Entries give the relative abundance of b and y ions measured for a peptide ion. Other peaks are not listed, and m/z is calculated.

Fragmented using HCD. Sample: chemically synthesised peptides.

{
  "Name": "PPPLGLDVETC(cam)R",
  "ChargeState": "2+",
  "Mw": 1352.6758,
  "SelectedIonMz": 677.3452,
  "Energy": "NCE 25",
  "mz": [195.113, 405.250, 436.197, 565.240, 580.292, 628.819, 664.308, 690.382, 779.335, 892.419, 918.493, 949.441, 1062.525, 1159.578, 1256.630],
  "height": [60, 20, 20, 10, 270, 999, 70, 40, 30, 10, 10, 70, 20, 180, 20],
  "assignment": ["b2", "b4", "y3", "y4", "y10(2+)", "y11(2+)", "y5", "b7", "y6", "y7", "b9", "y8", "y9", "y10", "y11"]
}

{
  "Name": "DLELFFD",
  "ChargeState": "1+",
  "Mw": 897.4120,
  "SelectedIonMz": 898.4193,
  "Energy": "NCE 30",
  "mz": [229.118, 281.113, 358.161, 428.182, 471.245, 618.313],
  "height": [500, 140, 999, 20, 250, 40],
  "assignment": ["b2", "y2", "b3", "y3", "b4", "b5"]
}

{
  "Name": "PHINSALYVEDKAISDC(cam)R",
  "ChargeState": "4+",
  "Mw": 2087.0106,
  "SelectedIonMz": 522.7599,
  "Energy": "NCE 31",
  "mz": [175.119, 235.119, 275.143, 310.661, 335.150, 348.203, 398.192, 425.216, 450.177, 462.246, 482.729, 537.209, 547.251, 549.278, 596.785, 620.315, 650.293, 664.327, 678.317, 719.870, 721.330, 733.399, 734.859, 776.412, 849.425, 896.462, 964.452, 1093.494, 1192.563],
  "height": [169, 217, 60, 60, 831, 84, 48, 144, 48, 144, 229, 590, 481, 361, 999, 806, 325, 48, 975, 72, 541, 518, 385, 36, 108, 144, 108, 132, 48],
  "assignment": ["y1", "b2", "b5(2+)", "b6(2+)", "y2", "b3", "y10(3+)", "y7(2+)", "y3", "b4", "y8(2+)", "y4", "y9(2+)", "b5", "y10(2+)", "b6", "y5", "y17(3+)", "y11(2+)", "b13(2+)", "y6", "b7", "y12(2+)", "b14(2+)", "y7", "b8", "y8", "y9", "y10"]
}

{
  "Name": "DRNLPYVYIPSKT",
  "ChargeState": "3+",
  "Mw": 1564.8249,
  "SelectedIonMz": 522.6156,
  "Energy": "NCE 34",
  "mz": [120.066, 216.626, 248.160, 298.661, 335.193, 380.193, 386.178, 429.727, 432.245, 499.262, 511.259, 545.329, 596.315, 708.393, 759.378, 807.461, 858.447, 1021.510],
  "height": [190, 60, 170, 180, 90, 40, 70, 60, 999, 370, 30, 130, 10, 100, 410, 30, 210, 110],
  "assignment": ["y1", "y4(2+)", "y2", "b5(2+)", "y3", "b6(2+)", "b3", "b7(2+)", "y4", "b4", "b8(2+)", "y5", "b5", "y6", "b6", "y7", "b7", "b8"]
}

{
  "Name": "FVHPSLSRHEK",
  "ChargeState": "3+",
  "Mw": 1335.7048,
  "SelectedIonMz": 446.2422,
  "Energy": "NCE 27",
  "mz": [147.113, 247.144, 276.155, 384.203, 413.214, 428.735, 477.262, 531.286, 545.791, 595.325, 656.347, 769.432, 856.464, 953.516],
  "height": [40, 70, 20, 220, 60, 30, 999, 20, 639, 50, 20, 20, 80, 90],
  "assignment": ["y1", "b2", "y2", "b3", "y3", "y7(2+)", "y8(2+)", "b9(2+)", "y9(2+)", "y10(2+)", "y5", "y6", "y7", "y8"]
}

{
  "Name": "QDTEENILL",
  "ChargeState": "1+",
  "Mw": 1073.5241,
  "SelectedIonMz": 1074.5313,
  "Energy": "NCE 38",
  "mz": [244.093, 345.140, 474.183, 603.226],
  "height": [999, 430, 440, 226],
  "assignment": ["b2", "b3", "b4", "b5"]
}

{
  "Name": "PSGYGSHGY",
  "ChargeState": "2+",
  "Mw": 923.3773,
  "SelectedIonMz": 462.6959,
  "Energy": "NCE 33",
  "mz": [182.081, 185.092, 239.103, 242.114, 343.648, 372.159, 376.162, 405.177, 463.194, 520.215, 549.230, 686.289, 740.300, 827.332],
  "height": [160, 270, 80, 90, 140, 80, 639, 30, 210, 270, 60, 20, 430, 999],
  "assignment": ["y1", "b2", "y2", "b3", "b7(2+)", "b8(2+)", "y3", "b4", "y4", "y5", "b6", "b7", "y7", "y8"]
}

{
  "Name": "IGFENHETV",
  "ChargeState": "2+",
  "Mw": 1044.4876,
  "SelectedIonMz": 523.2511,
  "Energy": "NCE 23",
  "mz": [118.086, 171.113, 219.134, 318.181, 348.177, 414.188, 438.198, 447.224, 464.712, 466.709, 485.235, 561.267, 599.278, 698.326, 728.321, 827.368, 875.389, 928.416, 932.411],
  "height": [80, 230, 120, 60, 10, 70, 240, 40, 280, 40, 50, 10, 120, 40, 210, 130, 360, 130, 999],
  "assignment": ["y1", "b2", "y2", "b3", "y3", "b7(2+)", "y7(2+)", "b4", "b8(2+)", "y8(2+)", "y4", "b5", "y5", "b6", "y6", "b7", "y7", "b8", "y8"]
}

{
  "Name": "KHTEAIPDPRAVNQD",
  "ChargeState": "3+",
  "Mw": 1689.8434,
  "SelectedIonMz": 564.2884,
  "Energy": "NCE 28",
  "mz": [134.045, 262.103, 266.161, 284.148, 340.690, 367.209, 376.146, 389.216, 400.206, 446.730, 496.251, 506.246, 567.289, 573.307, 608.825, 658.359, 680.373, 702.353, 715.381, 779.410, 799.406, 892.452, 914.433, 1011.485],
  "height": [230, 130, 140, 100, 390, 30, 70, 30, 140, 100, 40, 519, 500, 30, 30, 150, 999, 10, 500, 190, 390, 450, 30, 130],
  "assignment": ["y1", "y2", "b2", "b5(2+)", "b6(2+)", "b3", "y3", "b7(2+)", "y7(2+)", "b8(2+)", "b4", "y9(2+)", "b5", "b10(2+)", "b11(2+)", "b12(2+)", "b6", "y6", "b13(2+)", "b14(2+)", "y7", "b8", "y8", "y9"]
}